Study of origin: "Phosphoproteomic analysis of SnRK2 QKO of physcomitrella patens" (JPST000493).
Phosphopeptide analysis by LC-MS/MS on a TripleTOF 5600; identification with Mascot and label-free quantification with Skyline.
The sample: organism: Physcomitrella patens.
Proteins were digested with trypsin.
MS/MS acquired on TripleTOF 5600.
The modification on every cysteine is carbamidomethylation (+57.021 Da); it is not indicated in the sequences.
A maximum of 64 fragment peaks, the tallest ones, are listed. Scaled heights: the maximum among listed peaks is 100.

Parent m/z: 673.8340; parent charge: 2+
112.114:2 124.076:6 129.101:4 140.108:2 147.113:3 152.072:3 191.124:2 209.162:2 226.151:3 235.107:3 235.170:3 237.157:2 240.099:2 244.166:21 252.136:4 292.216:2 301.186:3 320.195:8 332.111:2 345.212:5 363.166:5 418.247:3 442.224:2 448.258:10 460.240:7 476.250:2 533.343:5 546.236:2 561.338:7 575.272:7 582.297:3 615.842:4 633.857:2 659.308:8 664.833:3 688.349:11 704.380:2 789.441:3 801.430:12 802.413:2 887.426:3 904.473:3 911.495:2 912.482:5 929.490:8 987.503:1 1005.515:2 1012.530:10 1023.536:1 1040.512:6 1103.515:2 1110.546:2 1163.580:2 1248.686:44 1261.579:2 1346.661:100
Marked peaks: 1346.661 [p]; 244.166 [y2]; 801.430 [y7]; 345.212 [y3]; 129.101 [y1-18]; 664.833 [p-18(2+)]; 147.113 [y1]; 546.236 [b4]; 1103.515 [b9]
Leading candidate: EREMDLDLTPK
Est. probability: 0.60
Next best: EREMDLLDTPK (confidence 0.25)
The order of two neighbouring residues is in doubt.
Observed mass: 1345.653 Da